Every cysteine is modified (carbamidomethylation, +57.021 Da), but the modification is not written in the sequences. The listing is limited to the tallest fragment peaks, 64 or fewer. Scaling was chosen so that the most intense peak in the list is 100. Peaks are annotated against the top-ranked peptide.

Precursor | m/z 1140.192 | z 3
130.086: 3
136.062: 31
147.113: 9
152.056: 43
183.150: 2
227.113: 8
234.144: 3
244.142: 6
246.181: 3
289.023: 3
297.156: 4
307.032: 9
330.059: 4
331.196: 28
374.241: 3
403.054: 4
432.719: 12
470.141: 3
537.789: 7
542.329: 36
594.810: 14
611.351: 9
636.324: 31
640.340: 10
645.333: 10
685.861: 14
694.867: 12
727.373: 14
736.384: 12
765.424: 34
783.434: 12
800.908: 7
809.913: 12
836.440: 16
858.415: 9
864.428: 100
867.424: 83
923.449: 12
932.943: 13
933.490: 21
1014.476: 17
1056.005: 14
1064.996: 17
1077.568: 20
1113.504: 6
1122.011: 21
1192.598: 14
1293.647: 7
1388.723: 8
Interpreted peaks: y(1) (147.113) | y(2) (246.181) | y(3) (374.241) | y(5) (542.329) | y(8) (783.434) | b(2) (244.142) | b(6) (640.340) | b(7) (727.373) | b(8) (864.428) | b(8)++ (432.719) | b(10)++ (537.789) | b(11)++ (594.810) | b(12)++ (645.333) | b(13) (1388.723) | b(13)++ (694.867) | b(15)++ (809.913) | b(16)++ (867.424) | b(17)++ (932.943) | b(18)++ (1014.476) | b(19)++ (1064.996) | y(1)-NH3 (130.086) | y(6)-H2O (611.351) | y(8)-H2O (765.424) | y(12)-H3PO4 (1077.568) | y(13)-H3PO4 (1192.598) | y(14)-H3PO4 (1293.647) | b(2)-NH3 (227.113) | b(12)-H2O++ (636.324) | b(13)-H2O++ (685.861) | b(14)-H2O++ (736.384) | b(15)-H2O++ (800.908) | b(16)-H2O++ (858.415) | b(19)-H2O++ (1056.005) | b(20)-H2O++ (1113.504) | a(8) (836.440) | int(PAQ) (297.156)
What it could be:
* SRPEAVSHPLNTVTEDMYTN[Deamidated]GS[Phospho]PAPGSPAQVK (strong, 90%)
Modified residues: deamidation on N20 and phosphorylation on S22; Protein: 55 kDa erythrocyte membrane protein (MPP1, Q00013); Taxon: Homo sapiens; Stretches of unproven order: S1-R2, P3-V6, P9-L10, T14-E15, N20-A24, P25-S27, P28-A29

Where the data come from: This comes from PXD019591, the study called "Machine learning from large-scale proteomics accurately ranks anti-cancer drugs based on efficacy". Sample organism: Homo sapiens. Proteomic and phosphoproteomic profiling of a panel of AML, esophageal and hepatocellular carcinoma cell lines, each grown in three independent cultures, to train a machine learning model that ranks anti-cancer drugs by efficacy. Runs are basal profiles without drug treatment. Recorded for this sample: material: cancer cell line. Digestion enzyme: trypsin. The data come from Q Exactive Plus.